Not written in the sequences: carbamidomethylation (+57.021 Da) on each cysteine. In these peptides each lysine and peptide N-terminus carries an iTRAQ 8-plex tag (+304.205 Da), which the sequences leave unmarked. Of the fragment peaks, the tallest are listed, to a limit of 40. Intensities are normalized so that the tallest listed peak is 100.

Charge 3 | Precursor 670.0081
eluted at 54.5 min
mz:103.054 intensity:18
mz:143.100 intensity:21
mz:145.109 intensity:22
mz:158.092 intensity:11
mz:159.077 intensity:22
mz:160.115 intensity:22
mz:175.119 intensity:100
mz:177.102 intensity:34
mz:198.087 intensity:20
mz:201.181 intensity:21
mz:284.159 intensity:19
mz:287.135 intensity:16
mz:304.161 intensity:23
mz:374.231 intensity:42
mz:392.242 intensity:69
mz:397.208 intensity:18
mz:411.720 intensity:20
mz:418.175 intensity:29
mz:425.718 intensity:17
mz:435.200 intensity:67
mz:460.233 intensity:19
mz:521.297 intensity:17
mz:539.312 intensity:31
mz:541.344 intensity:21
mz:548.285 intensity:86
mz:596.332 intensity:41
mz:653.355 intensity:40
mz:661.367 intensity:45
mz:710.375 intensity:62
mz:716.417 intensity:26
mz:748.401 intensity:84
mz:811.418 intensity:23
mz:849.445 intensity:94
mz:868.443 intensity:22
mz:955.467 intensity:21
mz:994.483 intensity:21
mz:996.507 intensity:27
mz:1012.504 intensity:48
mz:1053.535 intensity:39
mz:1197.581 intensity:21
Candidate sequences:
* SFGGGTGSGFTSLLMER | 99%
Modifications: only the fixed ones | Share of listed intensity explained: 76% | Measured neutral mass: 2007.002 Da | Residues whose order the peaks leave open: none
Matched peaks: 158.092 y1-NH3; 159.077 internal GT; 175.119 y1; 287.135 y2-NH3; 304.161 y2; 392.242 b1; 418.175 y3-NH3; 435.200 y3; 521.297 b2-H2O; 539.312 b2; 548.285 y4; 596.332 b3; 653.355 b4; 661.367 y5; 710.375 b5; 748.401 y6; 811.418 b6; 849.445 y7; 868.443 b7; 955.467 b8; 994.483 b9-H2O; 996.507 y8; 1012.504 b9; 1053.535 y9; 1197.581 y11

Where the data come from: The digest was prepared with trypsin. Data acquired on Q Exactive.